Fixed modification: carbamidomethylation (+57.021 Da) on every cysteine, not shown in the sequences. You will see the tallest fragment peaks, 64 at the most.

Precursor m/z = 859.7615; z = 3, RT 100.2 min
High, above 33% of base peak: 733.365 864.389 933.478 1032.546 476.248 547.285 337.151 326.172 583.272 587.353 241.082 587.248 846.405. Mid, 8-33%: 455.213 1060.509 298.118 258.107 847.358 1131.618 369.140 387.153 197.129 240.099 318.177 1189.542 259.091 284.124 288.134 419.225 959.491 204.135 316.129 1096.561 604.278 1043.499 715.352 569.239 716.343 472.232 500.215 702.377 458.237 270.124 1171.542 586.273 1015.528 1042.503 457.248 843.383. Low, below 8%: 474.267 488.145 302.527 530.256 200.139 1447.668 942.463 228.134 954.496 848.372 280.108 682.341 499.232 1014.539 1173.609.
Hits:
1. QPQYSPYPVEEQVVSIWAGTNGK - 99%
PTMs: none | Elemental formula: C117H173N29O37 | Calculated monoisotopic mass: 2576.2547 Da | Mass error: +3.1 ppm | Intensity explained: 77% | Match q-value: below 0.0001 | Residues whose order the peaks leave open: Q1-S5, P6-Y7, P8-V9, E11-Q12, S15-I16, G22-K23
Peak identities: y2 (204.135); y3 (318.177); y4 (419.225); y5 (476.248); y6 (547.285); y7 (733.365); y9 (933.478); y10 (1032.546); y11 (1131.618); b5 (604.278); b7 (864.389); b9 (1060.509); b10 (1189.542); y5-H2O (458.237); y6-NH3 (530.256); y7-H2O (715.352); y7-NH3 (716.343); y10-H2O (1014.539); y10-NH3 (1015.528); b3-NH3 (337.151); b4-H2O (499.232); b4-NH3 (500.215); b5-NH3 (587.248); b7-NH3 (847.358); b9-H2O (1042.503); b10-H2O (1171.542); internal-PV (197.129); internal-QV-CO (200.139); internal-QV (228.134); internal-EQ-H2O (240.099); internal-EE-H2O (241.082); internal-EQ (258.107); internal-EE (259.091); internal-PVE (326.172); internal-EEQ-H2O (369.140); internal-EEQ (387.153); internal-PVEE (455.213); internal-PYPV (457.248); internal-PVEEQ (583.272); internal-PVEEQV (682.341)

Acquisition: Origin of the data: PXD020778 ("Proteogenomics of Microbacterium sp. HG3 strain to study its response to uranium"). Species of origin: Microbacterium sp. Recorded for this sample: strain: HG3. The protease used was trypsin. The mass spectrometer used for acquisition was Q Exactive HF.